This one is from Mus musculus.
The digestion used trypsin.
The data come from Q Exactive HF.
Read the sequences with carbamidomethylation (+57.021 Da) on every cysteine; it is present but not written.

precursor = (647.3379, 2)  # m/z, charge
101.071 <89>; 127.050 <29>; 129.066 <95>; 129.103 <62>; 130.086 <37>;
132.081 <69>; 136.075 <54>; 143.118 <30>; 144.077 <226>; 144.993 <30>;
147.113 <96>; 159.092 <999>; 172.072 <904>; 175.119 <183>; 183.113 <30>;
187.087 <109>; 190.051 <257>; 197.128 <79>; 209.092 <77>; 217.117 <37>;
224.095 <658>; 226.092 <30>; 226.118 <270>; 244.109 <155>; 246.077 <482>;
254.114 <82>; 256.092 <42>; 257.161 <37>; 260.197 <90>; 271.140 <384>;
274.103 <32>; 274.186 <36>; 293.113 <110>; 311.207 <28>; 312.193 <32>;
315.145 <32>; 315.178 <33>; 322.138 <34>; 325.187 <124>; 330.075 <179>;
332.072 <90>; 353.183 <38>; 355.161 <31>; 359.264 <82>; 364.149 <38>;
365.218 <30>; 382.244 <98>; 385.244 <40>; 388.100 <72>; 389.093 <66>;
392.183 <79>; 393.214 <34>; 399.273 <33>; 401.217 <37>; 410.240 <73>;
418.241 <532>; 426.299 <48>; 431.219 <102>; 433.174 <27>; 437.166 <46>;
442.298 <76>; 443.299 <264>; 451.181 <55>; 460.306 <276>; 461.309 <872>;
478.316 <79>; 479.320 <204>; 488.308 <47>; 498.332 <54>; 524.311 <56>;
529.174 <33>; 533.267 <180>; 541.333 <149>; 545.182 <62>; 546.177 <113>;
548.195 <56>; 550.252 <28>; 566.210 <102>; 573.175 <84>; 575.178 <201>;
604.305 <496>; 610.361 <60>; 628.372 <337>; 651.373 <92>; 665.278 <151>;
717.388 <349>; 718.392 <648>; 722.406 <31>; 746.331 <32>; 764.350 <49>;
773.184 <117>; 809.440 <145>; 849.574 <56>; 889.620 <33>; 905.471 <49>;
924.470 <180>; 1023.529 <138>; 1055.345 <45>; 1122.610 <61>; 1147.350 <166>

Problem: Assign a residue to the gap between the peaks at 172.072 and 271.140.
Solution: With a residue mass of 99.068, valine (V) matches the gap of 99.068.

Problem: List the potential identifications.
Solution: [+43.0058]-QVVDSAYEVIK [highly likely]

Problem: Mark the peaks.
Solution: y1 at 147.113, y2 at 260.197, y3 at 359.264, y4 at 488.308, y5 at 651.373, y6 at 722.406, y7 at 809.440, y8 at 924.470, y9 at 1023.529, y10 at 1122.610, b1 at 172.072, b2 at 271.140, y1-H2O at 129.103, y1-NH3 at 130.086, b2-NH3 at 254.114, b3-NH3 at 353.183, a1 at 144.077, imm(Q) at 101.071, imm(Y) at 136.075

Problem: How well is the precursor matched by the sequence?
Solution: The theoretical value, m/z 647.3379, yields a relative error of 0.0 ppm.